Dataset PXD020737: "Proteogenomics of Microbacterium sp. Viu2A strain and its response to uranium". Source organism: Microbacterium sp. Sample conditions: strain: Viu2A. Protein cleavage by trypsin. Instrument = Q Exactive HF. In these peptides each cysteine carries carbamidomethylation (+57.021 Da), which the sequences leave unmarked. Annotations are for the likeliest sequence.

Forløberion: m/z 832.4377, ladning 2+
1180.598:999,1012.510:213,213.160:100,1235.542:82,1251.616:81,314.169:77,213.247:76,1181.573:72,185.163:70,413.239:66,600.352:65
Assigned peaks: 600.352 [y6] | 1012.510 [y10] | 1180.598 [y12] | 1251.616 [y13] | 213.160 [b2] | 413.239 [b4] | 185.163 [a2] | 314.169 [int LEA]
Top candidate: VLEAAPAPDAESLAPGR
Match confidence: probable, 90%
Could also be: none
Molecular formula: C72H118N20O25 | Share of listed intensity explained: 88% | Backbone bonds with an ion: 5 of 16 | Protein match: Methionyl-tRNA formyltransferase (fmt, A0AAD3X869) | Protein positions: 241-257 | Stretches of unproven order: V1-L2, E3-A4, P6-A7, P8-E11, S12-R17